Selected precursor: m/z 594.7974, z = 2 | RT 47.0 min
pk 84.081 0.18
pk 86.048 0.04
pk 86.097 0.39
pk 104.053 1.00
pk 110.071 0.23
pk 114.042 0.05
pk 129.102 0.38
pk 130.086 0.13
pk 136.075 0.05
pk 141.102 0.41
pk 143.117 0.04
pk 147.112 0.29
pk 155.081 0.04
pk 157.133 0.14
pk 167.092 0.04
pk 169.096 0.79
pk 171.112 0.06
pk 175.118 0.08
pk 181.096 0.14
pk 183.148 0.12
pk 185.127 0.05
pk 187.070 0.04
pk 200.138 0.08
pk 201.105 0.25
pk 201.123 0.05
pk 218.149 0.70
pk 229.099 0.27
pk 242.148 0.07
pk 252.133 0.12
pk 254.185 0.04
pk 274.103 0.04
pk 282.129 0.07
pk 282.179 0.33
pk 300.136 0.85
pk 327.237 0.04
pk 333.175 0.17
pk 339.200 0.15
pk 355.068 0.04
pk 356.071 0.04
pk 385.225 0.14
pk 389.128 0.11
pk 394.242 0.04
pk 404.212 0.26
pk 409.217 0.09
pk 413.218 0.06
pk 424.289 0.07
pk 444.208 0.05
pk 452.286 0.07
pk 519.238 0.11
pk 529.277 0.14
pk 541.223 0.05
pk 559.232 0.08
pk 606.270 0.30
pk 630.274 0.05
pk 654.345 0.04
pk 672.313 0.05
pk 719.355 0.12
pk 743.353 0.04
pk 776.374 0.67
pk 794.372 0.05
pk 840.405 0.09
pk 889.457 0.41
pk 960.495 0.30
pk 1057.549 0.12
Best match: MPALGLSDADAK
Probability: 99%
Precursor error: -4.5 ppm
Share of listed intensity explained: 85%
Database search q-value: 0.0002
Observed mass: 1187.580 Da
Peak assignments: Imm-K-17 = 84.081, Imm-L/I = 86.097, Imm-M = 104.053, y1-18 = 129.102, y1-17 = 130.086, PA-28 internal = 141.102, LG-28 internal = 143.117, y1 = 147.112, AL-28 internal = 157.133, PA internal = 169.096, LG internal = 171.112, AL internal = 185.127, DA internal = 187.070, y2-18 = 200.138, a2 = 201.105, y2-17 = 201.123, y2 = 218.149, b2 = 229.099, ALG internal = 242.148, SDA internal = 274.103, b3-18 = 282.129, PAL internal = 282.179, b3 = 300.136, y3 = 333.175, PALG internal = 339.200, a4 = 385.225, SDAD internal = 389.128, y4 = 404.212, b4 = 413.218, PALGL internal = 452.286, y5 = 519.238, y11^2 = 529.277, y6 = 606.270, y7 = 719.355, y8 = 776.374, y9 = 889.457, y10 = 960.495, y11 = 1057.549

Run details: The sample was sourced from Nitrospira moscoviensis. Conditions of this sample: run type: fraction series; strain: M-1; genome: NZ_CP011801.1; material: cells; medium: NOB mineral salts medium with nitrite; setting: membrane bioreactor, steady state; extract: soluble protein fraction, high pH reversed-phase fractionated; fraction: high pH fraction 3. For digestion, trypsin was used. The instrument used was Q Exactive.